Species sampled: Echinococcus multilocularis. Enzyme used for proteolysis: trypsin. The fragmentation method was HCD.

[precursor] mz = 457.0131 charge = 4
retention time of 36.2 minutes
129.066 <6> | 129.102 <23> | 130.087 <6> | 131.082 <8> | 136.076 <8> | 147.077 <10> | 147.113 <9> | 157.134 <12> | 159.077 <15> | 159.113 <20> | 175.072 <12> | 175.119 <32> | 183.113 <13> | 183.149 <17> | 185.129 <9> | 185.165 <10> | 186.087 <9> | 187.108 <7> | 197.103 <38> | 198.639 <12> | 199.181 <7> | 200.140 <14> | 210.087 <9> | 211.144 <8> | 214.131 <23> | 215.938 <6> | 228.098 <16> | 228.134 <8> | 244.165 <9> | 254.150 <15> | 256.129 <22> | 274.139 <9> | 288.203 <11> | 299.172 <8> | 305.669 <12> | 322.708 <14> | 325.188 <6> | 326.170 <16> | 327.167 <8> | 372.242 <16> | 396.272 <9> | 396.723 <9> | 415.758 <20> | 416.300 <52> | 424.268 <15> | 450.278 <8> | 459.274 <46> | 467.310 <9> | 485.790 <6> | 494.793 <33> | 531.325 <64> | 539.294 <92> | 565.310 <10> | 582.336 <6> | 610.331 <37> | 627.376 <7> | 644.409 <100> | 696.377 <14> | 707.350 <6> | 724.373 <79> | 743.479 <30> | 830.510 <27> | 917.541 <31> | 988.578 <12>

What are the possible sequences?
GRPLDANLASSVLDKLR (confidence 0.99)

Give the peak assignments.
175.119 [y1] | 288.203 [y2] | 416.300 [y3] | 531.325 [y4] | 644.409 [y5] | 322.708 [y5++] | 743.479 [y6] | 372.242 [y6++] | 830.510 [y7] | 415.758 [y7++] | 917.541 [y8] | 459.274 [y8++] | 988.578 [y9] | 494.793 [y9++] | 214.131 [b2] | 424.268 [b4] | 539.294 [b5] | 610.331 [b6] | 305.669 [b6++] | 724.373 [b7] | 200.140 [y3-NH3++] | 627.376 [y5-NH3] | 485.790 [y9-H2O++] | 197.103 [b2-NH3] | 707.350 [b7-NH3] | 396.272 [a4] | 582.336 [a6] | 696.377 [a7] | 131.082 [AS-CO internal] | 147.077 [SS-CO internal] | 157.134 [LA-CO internal] | 159.077 [AS internal] | 159.113 [SV-CO internal] | 175.072 [SS internal] | 183.149 [PL-CO internal] | 185.129 [LA internal] | 186.087 [AN internal] | 187.108 [SV internal] | 211.144 [PL internal] | 228.134 [NL internal] | 256.129 [SSV-H2O internal] | 274.139 [SSV internal] | 299.172 [ANL internal] | 326.170 [PLD internal]

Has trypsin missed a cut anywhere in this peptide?
1 missed, following K15.